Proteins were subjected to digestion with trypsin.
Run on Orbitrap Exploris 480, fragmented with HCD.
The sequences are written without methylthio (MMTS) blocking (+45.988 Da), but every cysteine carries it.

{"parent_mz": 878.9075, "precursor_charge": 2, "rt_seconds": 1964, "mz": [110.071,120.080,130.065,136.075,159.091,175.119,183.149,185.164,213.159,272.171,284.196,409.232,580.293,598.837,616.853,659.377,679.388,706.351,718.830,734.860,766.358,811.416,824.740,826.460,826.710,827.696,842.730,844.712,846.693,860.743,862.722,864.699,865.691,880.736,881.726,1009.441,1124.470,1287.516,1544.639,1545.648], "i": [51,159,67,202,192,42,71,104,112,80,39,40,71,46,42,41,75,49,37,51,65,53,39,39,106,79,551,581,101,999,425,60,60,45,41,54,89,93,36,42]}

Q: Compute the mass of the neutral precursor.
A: By the relation M = (m/z − 1.00728) × 2, M is 1755.800 Da.

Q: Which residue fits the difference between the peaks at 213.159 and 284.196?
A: Taking the difference yields 71.037, in agreement with alanine (A), residue mass 71.037.

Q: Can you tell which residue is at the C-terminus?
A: Arginine, symbol R.

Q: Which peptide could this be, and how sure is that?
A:
1) VLAWYDNEWGFSNR: confident

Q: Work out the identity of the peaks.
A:
y1+ +R: 175.119
y6+: 766.358
y8+ +NE: 1009.441
y9+ +D: 1124.470
y10+ +Y: 1287.516
y12+ +AW: 1544.639
b2+ +VL: 213.159
b3+ +A: 284.196
a2+: 185.164
imm(F): 120.080
imm(Y): 136.075
imm(W): 159.091
y12+ isotope: 1545.648

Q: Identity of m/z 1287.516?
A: Peak at m/z 1287.516, assigned y10+: the last 10 residues (YDNEWGFSNR), charge 1+.

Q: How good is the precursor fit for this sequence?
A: With a calculated m/z of 878.9075, the error comes to 0.0 ppm.